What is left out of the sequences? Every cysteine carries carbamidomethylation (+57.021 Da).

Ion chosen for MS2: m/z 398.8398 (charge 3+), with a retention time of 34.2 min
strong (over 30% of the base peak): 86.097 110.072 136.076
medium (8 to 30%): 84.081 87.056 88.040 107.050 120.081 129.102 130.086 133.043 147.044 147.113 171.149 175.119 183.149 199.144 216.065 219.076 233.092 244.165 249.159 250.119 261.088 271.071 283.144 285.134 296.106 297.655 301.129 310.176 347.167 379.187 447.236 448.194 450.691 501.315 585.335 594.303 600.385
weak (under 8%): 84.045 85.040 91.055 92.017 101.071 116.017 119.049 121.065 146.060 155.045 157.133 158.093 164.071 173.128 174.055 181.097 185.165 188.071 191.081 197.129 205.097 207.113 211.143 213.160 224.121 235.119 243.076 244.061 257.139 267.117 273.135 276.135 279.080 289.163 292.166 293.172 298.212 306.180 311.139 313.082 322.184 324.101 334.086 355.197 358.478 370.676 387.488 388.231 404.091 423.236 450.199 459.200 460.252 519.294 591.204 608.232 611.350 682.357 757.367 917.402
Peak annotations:
* 84.08 = imm. K-NH3
* 87.06 = a1
* 110.07 = imm. H
* 120.08 = imm. F
* 129.10 = y1-H2O
* 130.09 = y1-NH3
* 133.04 = imm. C(cam)
* 136.08 = imm. Y
* 147.11 = y1
* 224.12 = y3²⁺
* 250.12 = a2
* 261.09 = b2-NH3
* 292.17 = y2-H2O
* 297.66 = y4²⁺
* 310.18 = y2
* 370.68 = y5-NH3²⁺
* 379.19 = y5²⁺
* 447.24 = y3
* 448.19 = internal-YFH
* 450.69 = y6-NH3²⁺
* 459.20 = y6²⁺
* 594.30 = y4
* 608.23 = internal-CYFH
* 757.37 = y5
* 917.40 = y6
Assignment: NYCYFHYK [secure, 99%]
PTMs: only the fixed ones | Molecular formula: C57H71N13O14S | Precursor mass error: +1.0 ppm | Bond coverage: 6 of 7 | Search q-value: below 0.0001 | Taxon: Myxococcus xanthus | Residues whose order the peaks leave open: N1-Y2

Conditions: Sample organism: Myxococcus xanthus DK 1622. The sample: strain: DK1622 derivative. Protein digestion was performed with trypsin. What were the spectra measured on? Q Exactive.